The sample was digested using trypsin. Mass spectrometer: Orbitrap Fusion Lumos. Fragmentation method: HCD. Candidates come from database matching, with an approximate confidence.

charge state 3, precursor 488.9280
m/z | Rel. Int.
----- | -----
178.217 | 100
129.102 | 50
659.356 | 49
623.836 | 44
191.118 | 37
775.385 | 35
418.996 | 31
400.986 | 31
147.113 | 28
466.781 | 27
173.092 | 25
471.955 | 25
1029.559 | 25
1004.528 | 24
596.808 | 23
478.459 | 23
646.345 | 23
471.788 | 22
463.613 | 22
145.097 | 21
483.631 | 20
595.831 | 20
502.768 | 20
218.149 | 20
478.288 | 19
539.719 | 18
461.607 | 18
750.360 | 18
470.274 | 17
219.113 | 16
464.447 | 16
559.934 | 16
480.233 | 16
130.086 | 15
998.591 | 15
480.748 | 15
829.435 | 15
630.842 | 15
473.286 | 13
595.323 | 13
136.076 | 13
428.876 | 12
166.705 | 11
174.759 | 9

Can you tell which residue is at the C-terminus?
It is lysine (K).

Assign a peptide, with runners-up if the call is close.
{"FAK[+114.0429]TKEEVEAAK": "98%"}

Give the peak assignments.
129.102 (y1-H2O), 659.356 (y11²⁺), 623.836 (y10²⁺), 191.118 (a2), 775.385 (y7), 147.113 (y1), 1004.528 (y9), 646.345 (y6), 145.097 (y3²⁺), 502.768 (y9²⁺), 218.149 (y2), 219.113 (b2), 130.086 (y1-NH3)

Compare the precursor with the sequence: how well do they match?
Expected m/z 488.9279; deviation +0.1 ppm.

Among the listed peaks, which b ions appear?
b2.

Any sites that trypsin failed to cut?
The number of missed sites is 1: after K5.